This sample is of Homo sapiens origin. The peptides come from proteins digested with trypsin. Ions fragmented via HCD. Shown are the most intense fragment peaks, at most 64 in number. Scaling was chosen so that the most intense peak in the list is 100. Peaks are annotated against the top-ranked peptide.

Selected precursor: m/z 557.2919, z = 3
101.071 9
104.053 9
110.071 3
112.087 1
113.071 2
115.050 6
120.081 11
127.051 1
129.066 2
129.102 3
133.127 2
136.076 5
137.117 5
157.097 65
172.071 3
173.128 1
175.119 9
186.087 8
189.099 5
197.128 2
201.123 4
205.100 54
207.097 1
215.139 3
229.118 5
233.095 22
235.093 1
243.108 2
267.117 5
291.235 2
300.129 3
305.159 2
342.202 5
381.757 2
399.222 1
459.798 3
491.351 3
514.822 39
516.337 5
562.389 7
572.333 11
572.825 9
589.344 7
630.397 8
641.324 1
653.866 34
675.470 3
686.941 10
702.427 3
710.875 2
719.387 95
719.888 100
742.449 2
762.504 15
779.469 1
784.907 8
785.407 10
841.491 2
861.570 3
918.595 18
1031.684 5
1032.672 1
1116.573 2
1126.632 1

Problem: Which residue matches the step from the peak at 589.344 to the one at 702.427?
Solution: The peaks are 113.083 apart, matching leucine or isoleucine (L/I) with residue mass 113.084.

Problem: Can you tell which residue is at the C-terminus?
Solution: Arginine [R].

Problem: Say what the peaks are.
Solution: 719.888: y12^2 isotope, 719.387: y12^2, 205.100: a2, 514.822: y9^2, 653.866: y11^2, 233.095: b2, 572.333: y10^2, 120.081: imm F, 785.407: y13^2 isotope, 175.119: y1, 104.053: imm M, 784.907: y13^2, 589.344: y5, 136.076: imm Y, 702.427: y6, 305.159: y2-17, 710.875: y12-17^2, 1126.632: y10-17, 112.087: imm R-17

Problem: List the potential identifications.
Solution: TMMYDGIRLPAVFR
Estimated confidence: almost certain, 99%

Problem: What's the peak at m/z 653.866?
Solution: m/z 653.866 is due to y11^2, that is, the last 11 residues (YDGIRLPAVFR), charge 2+.

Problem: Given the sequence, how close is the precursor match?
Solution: The error is +3.5 ppm, given a calculated m/z of 557.2899.

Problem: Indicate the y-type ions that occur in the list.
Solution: y1, y5, y6, y9, y10, y11, y12 and y13.